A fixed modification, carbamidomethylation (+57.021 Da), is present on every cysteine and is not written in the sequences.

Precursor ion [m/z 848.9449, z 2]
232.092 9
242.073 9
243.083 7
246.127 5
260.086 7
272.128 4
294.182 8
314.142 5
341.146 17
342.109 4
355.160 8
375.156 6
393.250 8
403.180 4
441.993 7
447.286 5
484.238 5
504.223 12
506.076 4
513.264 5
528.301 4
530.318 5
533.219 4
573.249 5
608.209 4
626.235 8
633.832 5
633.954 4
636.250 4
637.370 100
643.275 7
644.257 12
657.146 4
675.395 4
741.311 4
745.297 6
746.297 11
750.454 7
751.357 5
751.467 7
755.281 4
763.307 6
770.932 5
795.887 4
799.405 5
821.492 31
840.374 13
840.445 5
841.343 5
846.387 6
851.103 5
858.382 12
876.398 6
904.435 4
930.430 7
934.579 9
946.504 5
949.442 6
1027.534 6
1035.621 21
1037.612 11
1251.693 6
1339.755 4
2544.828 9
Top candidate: DGSVSSETLALPFVFK
Confidence in the match: 50%
Alternatives: DGSVSSETIALPFVFK [50%]
Neutral mass: 1695.875 Da
Interpreted peaks (first sequence): 294.182 = y2; 393.250 = y3; 637.370 = y5; 750.454 = y6; 821.492 = y7; 934.579 = y8; 1035.621 = y9; 1251.693 = y11; 260.086 = b3; 533.219 = b6; 763.307 = b8; 876.398 = b9; 242.073 = b3-H2O; 341.146 = b4-H2O; 644.257 = b7-H2O; 745.297 = b8-H2O; 858.382 = b9-H2O; 232.092 = a3; 403.180 = int(VSSE)

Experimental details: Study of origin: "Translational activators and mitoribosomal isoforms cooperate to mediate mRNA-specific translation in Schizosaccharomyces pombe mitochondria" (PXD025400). The material is from Schizosaccharomyces pombe 927. The study identifies translational activators (Cbp7, Cbp8) and partners controlling Cytb and Cox1 synthesis in fission yeast mitochondria. cMyc-tagged Cbp7, Mrh5 and Ppr4 were immunoprecipitated from mitochondrial extracts, with an untagged wild type as control, and co-purifying proteins were identified by LC-MS/MS. Conditions of this sample: material: mitochondria; extract: anti-cMyc immunoprecipitate. Protease for the digest: trypsin. The peptides were measured on timsTOF Pro.